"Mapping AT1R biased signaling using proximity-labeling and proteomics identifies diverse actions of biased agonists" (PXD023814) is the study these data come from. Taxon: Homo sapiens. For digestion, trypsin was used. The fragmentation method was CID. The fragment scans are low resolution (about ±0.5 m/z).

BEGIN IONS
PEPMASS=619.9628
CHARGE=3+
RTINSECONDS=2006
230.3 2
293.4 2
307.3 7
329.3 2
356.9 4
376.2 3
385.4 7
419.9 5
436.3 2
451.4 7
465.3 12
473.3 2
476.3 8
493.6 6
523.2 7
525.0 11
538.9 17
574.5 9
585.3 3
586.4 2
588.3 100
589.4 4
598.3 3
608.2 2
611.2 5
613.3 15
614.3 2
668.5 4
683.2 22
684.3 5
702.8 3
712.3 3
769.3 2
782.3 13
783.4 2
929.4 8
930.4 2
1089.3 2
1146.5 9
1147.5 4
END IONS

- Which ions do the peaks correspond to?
  b8^2 588.3, y5 683.2, b7^2 538.9, b3 613.3, y6 782.3, y7^2 or b6^2 465.3, y9 1146.5, b2 476.3, y4 523.2, b3^2 307.3, b5^2 385.4, y5 iso1 684.3, b4^2 356.9, b9^2 668.5, y9 iso1 1147.5, a3 585.3, b1 329.3, y3 436.3, y6 iso1 783.4, b3 iso1 614.3, y8 1089.3

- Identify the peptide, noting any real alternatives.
  (tmt)-VFHVGC(cam)FVC(cam)STC(cam)R
Estimated confidence: high

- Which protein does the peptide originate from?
  Thyroid receptor-interacting protein 6 (TRIP6, Q15654), residues 299 to 311.

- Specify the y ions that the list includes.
  y3, y4, y5, y6, y8 and y9.